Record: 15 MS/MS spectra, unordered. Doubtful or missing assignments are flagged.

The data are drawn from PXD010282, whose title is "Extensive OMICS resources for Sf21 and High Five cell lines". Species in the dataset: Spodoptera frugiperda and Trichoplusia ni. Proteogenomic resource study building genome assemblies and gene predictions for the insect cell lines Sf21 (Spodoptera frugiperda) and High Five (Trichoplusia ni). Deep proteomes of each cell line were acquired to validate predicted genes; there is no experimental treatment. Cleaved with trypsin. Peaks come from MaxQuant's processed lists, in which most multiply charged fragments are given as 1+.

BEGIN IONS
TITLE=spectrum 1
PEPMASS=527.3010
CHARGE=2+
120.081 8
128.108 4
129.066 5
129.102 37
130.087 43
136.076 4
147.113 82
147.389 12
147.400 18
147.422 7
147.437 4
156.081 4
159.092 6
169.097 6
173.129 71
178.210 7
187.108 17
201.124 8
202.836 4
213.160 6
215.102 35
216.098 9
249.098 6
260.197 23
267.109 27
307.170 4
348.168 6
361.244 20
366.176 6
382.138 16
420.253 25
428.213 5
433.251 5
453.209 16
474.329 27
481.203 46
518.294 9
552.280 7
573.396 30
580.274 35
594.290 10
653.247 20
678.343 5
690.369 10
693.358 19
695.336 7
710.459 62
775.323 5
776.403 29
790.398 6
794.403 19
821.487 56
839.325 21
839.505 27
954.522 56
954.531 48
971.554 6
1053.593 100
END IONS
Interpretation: VDEHVLTIK (prob. 99%)
Elemental formula: C47H80N12O15
Fragment annotation:
y1-H2O 129.102
y1-NH3 130.087
y1 147.113
a2 187.108
internal VL 213.160
b2 215.102
internal EH-H2O 249.098
y2 260.197
internal EH 267.109
internal EHV-H2O 348.168
y3 361.244
internal EHV 366.176
internal DEH 382.138
y7(2+) 420.253
a4 453.209
y4 474.329
b4 481.203
p-H2O(2+) 518.294
a5 552.280
y5 573.396
b5 580.274
b6 693.358
y6 710.459
b7-H2O 776.403
b7 794.403
y7-H2O 821.487
y7 839.505
y8 954.522
p 1053.593

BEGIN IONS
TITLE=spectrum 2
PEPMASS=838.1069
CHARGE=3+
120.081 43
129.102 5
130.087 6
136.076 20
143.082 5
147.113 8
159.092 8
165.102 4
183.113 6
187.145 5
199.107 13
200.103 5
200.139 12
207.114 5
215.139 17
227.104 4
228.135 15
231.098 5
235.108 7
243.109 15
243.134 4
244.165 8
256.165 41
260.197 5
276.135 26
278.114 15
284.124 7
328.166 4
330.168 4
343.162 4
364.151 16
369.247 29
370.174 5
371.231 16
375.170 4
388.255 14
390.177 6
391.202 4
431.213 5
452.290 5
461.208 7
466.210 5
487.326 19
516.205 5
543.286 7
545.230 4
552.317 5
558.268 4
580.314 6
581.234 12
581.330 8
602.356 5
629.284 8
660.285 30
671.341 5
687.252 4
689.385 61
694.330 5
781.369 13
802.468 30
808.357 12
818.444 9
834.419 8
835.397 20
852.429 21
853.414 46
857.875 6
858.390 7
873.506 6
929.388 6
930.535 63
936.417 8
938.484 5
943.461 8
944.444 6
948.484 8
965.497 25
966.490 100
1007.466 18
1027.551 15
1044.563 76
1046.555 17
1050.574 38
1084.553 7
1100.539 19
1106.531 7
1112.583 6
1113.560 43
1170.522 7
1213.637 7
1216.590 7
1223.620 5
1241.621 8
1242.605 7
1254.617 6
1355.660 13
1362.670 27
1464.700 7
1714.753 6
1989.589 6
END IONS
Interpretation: ITLDHN(+0.98)SAIFQNLNGALSDVQLK (prob. 85%)
Elemental formula: C110H178N30O37
Fragment annotation:
immonium F 120.081
y1-H2O 129.102
y1-NH3 130.087
y1 147.113
a2 187.145
internal NL-CO 200.139
b2 215.139
internal NL 228.135
internal QN 243.109
y4(2+) 244.165
y2 260.197
internal FQ 276.135
internal TLD 330.168
internal DVQ 343.162
y3-NH3 371.231
y3 388.255
internal FQN 390.177
y4 487.326
a5 552.317
b5 580.314
y5 602.356
y6 689.385
y7 802.468
b8-H2O 835.397
b8 853.414
y8 873.506
y9 930.535
b9-H2O 948.484
b9 966.490
y10-NH3 1027.551
y10 1044.563
b10 1113.560
b11-H2O 1223.620
b11 1241.621
b12 1355.660

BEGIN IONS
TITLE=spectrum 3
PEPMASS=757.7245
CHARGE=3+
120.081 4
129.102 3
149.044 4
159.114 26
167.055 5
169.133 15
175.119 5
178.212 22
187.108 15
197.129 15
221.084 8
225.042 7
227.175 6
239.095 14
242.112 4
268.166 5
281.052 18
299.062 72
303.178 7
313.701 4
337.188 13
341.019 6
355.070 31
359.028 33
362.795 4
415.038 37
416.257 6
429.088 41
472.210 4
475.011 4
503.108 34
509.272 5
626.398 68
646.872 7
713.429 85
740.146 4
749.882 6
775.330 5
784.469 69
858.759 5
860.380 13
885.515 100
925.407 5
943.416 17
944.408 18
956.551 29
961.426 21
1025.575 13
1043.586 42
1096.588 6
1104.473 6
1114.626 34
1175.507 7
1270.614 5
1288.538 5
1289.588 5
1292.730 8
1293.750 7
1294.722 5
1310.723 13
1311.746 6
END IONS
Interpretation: SVTN(+0.98)GNSGAATPVASATASPLLAGR (prob. 75%) / SVTNGN(+0.98)SGAATPVASATASPLLAGR (prob. 15%)
Fragment annotation, taking the likeliest candidate:
a2 159.114
internal PV-CO 169.133
y1 175.119
b2 187.108
internal PV 197.129
internal LL 227.175
internal PVA 268.166
y3 303.178
y6(2+) 313.701
y4 416.257
y6 626.398
y14-H2O(2+) 646.872
y7 713.429
y8 784.469
b10 860.380
y9 885.515
b11-H2O 943.416
b11-NH3 944.408
y10 956.551
b11 961.426
y11-H2O 1025.575
y11 1043.586
y12 1114.626
y14-H2O 1292.730

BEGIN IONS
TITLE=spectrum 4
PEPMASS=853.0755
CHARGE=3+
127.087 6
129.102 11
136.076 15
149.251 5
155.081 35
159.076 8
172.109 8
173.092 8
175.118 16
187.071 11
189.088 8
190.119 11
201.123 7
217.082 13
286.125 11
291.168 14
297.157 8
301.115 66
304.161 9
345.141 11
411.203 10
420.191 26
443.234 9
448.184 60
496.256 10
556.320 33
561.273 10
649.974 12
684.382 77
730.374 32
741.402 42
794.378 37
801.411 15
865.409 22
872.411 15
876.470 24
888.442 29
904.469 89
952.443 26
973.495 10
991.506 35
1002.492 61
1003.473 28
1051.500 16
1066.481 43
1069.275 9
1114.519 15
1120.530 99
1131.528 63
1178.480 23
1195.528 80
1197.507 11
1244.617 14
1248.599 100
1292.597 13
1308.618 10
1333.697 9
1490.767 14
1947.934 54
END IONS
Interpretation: RANTLQGYSEQIENSATEM(+15.99)LER with an M+1 precursor (prob. 99%)
Elemental formula: C104H170N32O41S
Fragment annotation:
immonium Y 136.076
internal AT-H2O 155.081
internal SA 159.076
internal AT 173.092
y1 175.118
internal SE-CO 189.088
internal SE 217.082
y2 304.161
internal SEQ 345.141
b4 443.234
b9(2+) 496.256
b5 556.320
b6 684.382
y6-CH4SO 730.374
b7 741.402
y6 794.378
y7-CH4SO 801.411
y7 865.409
a8 876.470
y8-CH4SO 888.442
b8 904.469
y8 952.443
b9-H2O 973.495
b9 991.506
y9-CH4SO 1002.492
y9 1066.481
b10 1120.530
y10-CH4SO 1131.528
y10-NH3 1178.480
y10 1195.528
y11-CH4SO 1244.617
b11 1248.599
y11 1308.618

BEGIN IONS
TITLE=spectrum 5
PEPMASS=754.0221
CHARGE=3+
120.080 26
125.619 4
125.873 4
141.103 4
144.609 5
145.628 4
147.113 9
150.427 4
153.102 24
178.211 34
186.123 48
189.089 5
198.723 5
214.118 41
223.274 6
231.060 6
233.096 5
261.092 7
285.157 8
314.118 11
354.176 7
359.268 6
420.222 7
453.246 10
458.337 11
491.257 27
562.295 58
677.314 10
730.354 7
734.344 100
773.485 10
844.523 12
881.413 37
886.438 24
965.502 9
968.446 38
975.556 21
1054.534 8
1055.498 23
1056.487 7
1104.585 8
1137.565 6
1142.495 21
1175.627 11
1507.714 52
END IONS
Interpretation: NVASVMGALSSTSSSFGN(+0.98)AAASSR (prob. 90%)
Elemental formula: C91H150N28O37S
Fragment annotation:
immonium F 120.080
a2 186.123
internal ST 189.089
b2 214.118
b3 285.157
b4-H2O 354.176
y4 420.222
b5-H2O 453.246
y5 491.257
y6 562.295
y7 677.314
b8 730.354
y8 734.344
y9 881.413
y10 968.446
y12 1142.495

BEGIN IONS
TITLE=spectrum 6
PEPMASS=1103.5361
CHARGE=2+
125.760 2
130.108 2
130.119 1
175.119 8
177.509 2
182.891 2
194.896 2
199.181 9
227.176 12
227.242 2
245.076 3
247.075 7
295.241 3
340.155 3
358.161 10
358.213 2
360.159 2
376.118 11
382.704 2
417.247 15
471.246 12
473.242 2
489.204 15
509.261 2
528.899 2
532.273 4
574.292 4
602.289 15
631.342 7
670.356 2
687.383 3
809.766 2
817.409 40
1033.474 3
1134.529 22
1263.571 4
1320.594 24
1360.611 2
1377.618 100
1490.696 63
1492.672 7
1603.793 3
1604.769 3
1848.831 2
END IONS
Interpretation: LLMDEILGGETTDGEVDLER with an M+1 precursor (prob. 99%)
Elemental formula: C92H153N23O37S
Fragment annotation:
y1 175.119
a2 199.181
b2 227.176
internal DE 245.076
internal MD 247.075
internal DEI 358.161
b3 358.213
internal LMD 360.159
internal MDE 376.118
y3 417.247
internal DEIL 471.246
b4 473.242
internal LMDE 489.204
y4 532.273
a5 574.292
b5 602.289
y5 631.342
y7 817.409
y9 1033.474
y10 1134.529
y11 1263.571
y12 1320.594
y13 1377.618
y14 1490.696
y15 1603.793

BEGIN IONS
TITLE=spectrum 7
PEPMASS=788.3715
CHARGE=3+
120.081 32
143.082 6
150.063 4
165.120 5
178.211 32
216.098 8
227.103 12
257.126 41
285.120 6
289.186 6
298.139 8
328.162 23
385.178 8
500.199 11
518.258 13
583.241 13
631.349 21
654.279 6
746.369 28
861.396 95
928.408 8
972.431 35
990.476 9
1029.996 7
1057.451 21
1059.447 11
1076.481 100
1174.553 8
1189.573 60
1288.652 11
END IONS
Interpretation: AANAPEASDTFVLSQN(+0.98)DINDAAK (prob. 99%)
Elemental formula: C99H155N27O40
Fragment annotation:
immonium F 120.081
b2 143.082
internal SQ 216.098
internal PE 227.103
b3 257.126
y3 289.186
internal APE 298.139
b4 328.162
internal PEASD 500.199
y5 518.258
y6 631.349
y7 746.369
y8 861.396
b10 928.408
y9-NH3 972.431
b11-H2O 1057.451
y10 1076.481
b12 1174.553
y11 1189.573
y12 1288.652

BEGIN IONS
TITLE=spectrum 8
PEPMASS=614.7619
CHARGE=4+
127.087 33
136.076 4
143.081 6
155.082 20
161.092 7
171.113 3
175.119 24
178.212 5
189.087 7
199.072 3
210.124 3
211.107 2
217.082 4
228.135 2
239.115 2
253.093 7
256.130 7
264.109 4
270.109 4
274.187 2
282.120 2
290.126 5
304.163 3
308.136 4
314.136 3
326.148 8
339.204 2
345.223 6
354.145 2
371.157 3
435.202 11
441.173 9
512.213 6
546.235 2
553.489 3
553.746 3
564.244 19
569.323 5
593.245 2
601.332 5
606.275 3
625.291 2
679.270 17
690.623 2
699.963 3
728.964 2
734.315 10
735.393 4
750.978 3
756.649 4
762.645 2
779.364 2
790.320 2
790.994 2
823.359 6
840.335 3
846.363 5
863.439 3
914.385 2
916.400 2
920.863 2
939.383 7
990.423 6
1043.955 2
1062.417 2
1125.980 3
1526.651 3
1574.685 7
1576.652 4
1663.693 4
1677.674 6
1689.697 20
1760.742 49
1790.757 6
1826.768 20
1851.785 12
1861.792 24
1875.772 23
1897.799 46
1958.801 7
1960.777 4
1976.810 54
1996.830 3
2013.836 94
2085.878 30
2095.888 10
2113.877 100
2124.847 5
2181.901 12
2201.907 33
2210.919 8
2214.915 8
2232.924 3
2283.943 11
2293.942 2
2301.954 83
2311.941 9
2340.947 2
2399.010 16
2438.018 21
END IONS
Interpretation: GPTDAYCDEM(+15.99)ERSTHDALCAVR (prob. 60%)
Fragment annotation:
a2 127.087
immonium Y 136.076
b2 155.082
y1 175.119
a3 228.135
b3 256.130
y2 274.187
internal STH-H2O 308.136
internal PTD 314.136
internal STH 326.148
y3 345.223
b4 371.157
internal STHD 441.173
y19(3+) 734.315
y16 1851.785
y17-H2O 1996.830
y18 2085.878
y20-H2O 2283.943
y20 2301.954
y21 2399.010

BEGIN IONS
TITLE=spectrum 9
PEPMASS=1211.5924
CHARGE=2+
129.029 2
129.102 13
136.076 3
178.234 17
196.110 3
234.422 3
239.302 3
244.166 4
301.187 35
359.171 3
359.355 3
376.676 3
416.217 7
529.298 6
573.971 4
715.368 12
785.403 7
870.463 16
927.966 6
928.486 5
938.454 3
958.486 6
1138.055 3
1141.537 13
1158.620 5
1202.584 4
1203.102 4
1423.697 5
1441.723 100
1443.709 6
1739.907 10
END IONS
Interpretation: FAYGEN(+0.98)GLKPGESLGSVGELDGPK (prob. 90%)
Elemental formula: C107H164N26O38
Fragment annotation:
y1-H2O 129.102
immonium Y 136.076
y2 244.166
y3 301.187
y4 416.217
y5 529.298
y7 715.368
y16(2+) 785.403
y18(2+) 870.463
y19(2+) 927.966
b19-H2O(2+) 938.454
y10 958.486
y23(2+) 1138.055
y12 1158.620
p-H2O(2+) 1202.584
p-NH3(2+) 1203.102
y15-H2O 1423.697
y15 1441.723
y18 1739.907

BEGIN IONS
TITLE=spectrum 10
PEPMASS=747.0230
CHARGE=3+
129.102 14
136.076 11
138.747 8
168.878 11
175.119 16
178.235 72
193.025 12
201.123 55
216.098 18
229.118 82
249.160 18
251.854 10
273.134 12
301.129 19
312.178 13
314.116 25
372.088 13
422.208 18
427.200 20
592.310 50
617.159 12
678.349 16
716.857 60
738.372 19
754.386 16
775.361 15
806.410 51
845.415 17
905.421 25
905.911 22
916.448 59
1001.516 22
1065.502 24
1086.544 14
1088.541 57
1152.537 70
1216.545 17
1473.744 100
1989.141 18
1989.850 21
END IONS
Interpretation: HYKPPQDGNDGLAAFWEHR with an M+1 precursor (prob. 90%)
Elemental formula: C101H140N30O29
Fragment annotation:
immonium Y 136.076
y1 175.119
a2 273.134
b2 301.129
y2 312.178
y6 845.415
y16(2+) 905.421
y7 916.448
y9 1086.544

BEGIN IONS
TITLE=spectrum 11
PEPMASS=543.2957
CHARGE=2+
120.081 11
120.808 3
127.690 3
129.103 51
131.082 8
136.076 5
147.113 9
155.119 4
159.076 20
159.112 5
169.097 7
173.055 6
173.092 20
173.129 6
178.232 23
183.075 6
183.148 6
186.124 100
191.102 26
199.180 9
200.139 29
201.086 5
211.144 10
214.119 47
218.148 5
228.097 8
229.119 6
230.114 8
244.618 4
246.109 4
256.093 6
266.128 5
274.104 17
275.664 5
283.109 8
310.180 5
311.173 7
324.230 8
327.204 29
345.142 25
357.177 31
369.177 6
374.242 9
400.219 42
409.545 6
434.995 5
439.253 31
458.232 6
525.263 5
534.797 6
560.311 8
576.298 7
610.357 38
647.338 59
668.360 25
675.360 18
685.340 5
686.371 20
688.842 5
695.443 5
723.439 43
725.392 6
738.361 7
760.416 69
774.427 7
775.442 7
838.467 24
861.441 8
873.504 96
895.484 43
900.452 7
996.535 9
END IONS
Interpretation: AKAEPLLN(+0.98)GTA (prob. 99%)
Elemental formula: C47H80N12O17
Fragment annotation:
y2-H2O 173.092
y2 191.102
b2 200.139
y3-H2O 230.114
internal N(+0.98)GT-H2O 256.093
internal N(+0.98)GT 274.104
internal PLL 324.230
y4-H2O 345.142
b4 400.219
internal PLLN(+0.98) 439.253
b6 610.357
y7-H2O 668.360
y7 686.371
a7 695.443
b7 723.439
b8 838.467
b9 895.484
b10 996.535

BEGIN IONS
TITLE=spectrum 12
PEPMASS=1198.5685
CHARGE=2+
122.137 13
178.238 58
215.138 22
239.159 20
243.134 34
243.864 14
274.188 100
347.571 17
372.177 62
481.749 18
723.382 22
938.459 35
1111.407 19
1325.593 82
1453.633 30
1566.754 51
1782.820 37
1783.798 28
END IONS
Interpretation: IEEIQSELQSNADSYADIDVR with an M+1 precursor (prob. 90%)
Elemental formula: C100H159N27O41
Fragment annotation:
a2 215.138
b2 243.134
y2 274.188
b3 372.177
y8 938.459
y12 1325.593
y14 1566.754
y16 1782.820

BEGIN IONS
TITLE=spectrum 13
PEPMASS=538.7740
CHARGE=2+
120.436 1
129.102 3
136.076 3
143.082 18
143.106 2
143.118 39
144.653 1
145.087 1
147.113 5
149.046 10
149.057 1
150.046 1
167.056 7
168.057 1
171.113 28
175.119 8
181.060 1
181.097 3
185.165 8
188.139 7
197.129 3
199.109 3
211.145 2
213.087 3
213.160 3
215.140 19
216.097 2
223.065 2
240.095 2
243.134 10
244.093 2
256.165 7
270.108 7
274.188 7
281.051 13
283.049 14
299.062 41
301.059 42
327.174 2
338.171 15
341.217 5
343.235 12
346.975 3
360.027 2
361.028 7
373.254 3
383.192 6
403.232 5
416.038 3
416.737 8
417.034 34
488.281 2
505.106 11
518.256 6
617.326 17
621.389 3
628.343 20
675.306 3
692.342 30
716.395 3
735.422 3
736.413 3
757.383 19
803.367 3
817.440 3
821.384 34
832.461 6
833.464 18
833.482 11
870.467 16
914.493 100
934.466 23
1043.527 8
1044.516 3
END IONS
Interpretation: (+43.01)-VLEGM(+15.99)DVVR (prob. 90%)
Elemental formula: C44H77N13O16S
Fragment annotation:
b1 143.082
y1 175.119
b2 256.165
y2 274.188
y3 373.254
y4 488.281
y6-CH4SO 628.343
y6-NH3 675.306
y6 692.342
y7-CH4SO 757.383
b7 803.367
y7 821.384
y8-CH4SO 870.467
y8 934.466

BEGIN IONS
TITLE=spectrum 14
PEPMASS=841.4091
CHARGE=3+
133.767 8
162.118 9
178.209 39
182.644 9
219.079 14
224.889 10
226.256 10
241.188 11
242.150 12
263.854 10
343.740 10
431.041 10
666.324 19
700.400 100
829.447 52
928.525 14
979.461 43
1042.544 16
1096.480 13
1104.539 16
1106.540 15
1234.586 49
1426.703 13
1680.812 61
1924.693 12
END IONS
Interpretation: AM(+15.99)LYTAVEEAPSAENVEPEVLSR with an M+1 precursor (prob. 90%)
Elemental formula: C108H173N27O40S
Fragment annotation:
b2 219.079
y6 700.400
y7 829.447
y8 928.525
y9 1042.544
y13 1426.703

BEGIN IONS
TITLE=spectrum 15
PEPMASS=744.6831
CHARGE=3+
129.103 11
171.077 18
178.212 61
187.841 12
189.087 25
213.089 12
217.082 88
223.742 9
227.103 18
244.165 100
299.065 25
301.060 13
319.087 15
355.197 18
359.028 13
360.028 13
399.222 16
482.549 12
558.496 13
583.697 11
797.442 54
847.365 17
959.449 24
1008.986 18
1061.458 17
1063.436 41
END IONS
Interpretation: TDVDMDRTEVN(+0.98)GTPEVVEPK (prob. 60%)
Fragment annotation:
y1-H2O 129.103
a2 189.087
b2 217.082
internal PE 227.103
y2 244.165
y3-H2O 355.197
y7(2+) 399.222
y7 797.442
b9 1063.436